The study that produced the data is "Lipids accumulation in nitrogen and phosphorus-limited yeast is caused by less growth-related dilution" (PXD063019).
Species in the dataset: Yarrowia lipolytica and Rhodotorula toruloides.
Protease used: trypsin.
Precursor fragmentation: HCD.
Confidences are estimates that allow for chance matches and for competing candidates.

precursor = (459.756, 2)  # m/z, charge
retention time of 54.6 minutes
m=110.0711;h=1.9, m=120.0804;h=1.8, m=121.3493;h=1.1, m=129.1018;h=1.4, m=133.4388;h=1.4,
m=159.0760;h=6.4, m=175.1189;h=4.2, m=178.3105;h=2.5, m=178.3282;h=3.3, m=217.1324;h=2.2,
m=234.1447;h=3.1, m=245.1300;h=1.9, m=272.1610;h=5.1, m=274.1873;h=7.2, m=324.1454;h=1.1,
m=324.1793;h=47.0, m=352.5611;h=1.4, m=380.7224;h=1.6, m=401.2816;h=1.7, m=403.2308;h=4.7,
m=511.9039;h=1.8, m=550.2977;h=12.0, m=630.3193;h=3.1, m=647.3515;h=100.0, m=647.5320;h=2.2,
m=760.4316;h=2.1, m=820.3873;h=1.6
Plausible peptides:
#1 TGIPFEVR - 0.99
Modified residues: none | Chemical formula: C42H67N11O12 | Intensity explained: 89% | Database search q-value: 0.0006 | Measured neutral mass: 917.497 Da
Interpreted peaks: 120.0804 F immonium | 159.0760 b_2 | 175.1189 y_1 | 217.1324 internal-PF-CO | 245.1300 internal-PF | 272.1610 b_3 | 274.1873 y_2 | 324.1793 y_5++ | 380.7224 y_6++ | 403.2308 y_3 | 550.2977 y_4 | 630.3193 y_5-NH3 | 647.3515 y_5 | 760.4316 y_6